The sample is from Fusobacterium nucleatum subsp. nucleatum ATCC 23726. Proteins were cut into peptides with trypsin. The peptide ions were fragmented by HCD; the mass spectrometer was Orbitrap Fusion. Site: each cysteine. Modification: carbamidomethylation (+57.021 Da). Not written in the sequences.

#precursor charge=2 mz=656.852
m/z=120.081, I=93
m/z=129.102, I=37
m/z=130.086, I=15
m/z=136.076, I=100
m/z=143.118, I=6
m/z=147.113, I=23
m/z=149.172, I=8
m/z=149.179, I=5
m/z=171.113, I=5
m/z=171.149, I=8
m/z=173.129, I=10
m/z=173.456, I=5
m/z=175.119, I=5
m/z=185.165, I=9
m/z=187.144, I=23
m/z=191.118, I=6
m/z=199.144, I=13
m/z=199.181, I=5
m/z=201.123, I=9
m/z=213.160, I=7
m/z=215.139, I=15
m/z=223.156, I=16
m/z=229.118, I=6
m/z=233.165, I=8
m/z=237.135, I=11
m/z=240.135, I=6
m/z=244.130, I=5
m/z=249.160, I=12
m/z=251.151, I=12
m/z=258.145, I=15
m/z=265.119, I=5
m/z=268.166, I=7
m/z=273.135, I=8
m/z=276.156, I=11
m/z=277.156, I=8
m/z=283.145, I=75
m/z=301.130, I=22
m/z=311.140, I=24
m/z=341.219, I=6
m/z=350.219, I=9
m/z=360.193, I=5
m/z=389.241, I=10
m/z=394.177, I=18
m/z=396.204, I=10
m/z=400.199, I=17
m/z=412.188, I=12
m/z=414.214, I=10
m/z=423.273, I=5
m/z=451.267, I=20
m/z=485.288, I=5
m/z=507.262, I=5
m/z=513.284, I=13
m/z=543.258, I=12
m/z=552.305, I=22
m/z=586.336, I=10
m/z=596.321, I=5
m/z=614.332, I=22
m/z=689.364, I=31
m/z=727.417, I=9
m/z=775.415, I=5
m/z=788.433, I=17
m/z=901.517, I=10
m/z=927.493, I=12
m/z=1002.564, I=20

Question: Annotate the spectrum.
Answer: imm(F) 120.081, y1-H2O 129.102, y1-NH3 130.086, imm(Y) 136.076, y1 147.113, internal-LV-CO 185.165, internal-TL-CO 187.144, internal-LV 213.160, internal-TL 215.139, internal-VH 237.135, internal-YI-CO 249.160, y2-H2O 258.145, internal-YT 265.119, internal-HY-CO 273.135, y2 276.156, internal-YI 277.156, a2 283.145, internal-HY 301.130, b2 311.140, internal-LVH 350.219, y3 389.241, b3-H2O 394.177, internal-VHY 400.199, b3 412.188, internal-HYI 414.214, internal-TLVH 451.267, b4-H2O 507.262, internal-LVHY 513.284, internal-HYIE 543.258, y4 552.305, y5 689.364, y6 788.433, y7 901.517, y8 1002.564

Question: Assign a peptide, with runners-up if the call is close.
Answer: FYTLVHYIEK (0.99)

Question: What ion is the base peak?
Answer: The peak at m/z 136.076 belongs to imm(Y), i.e. the immonium ion of tyrosine.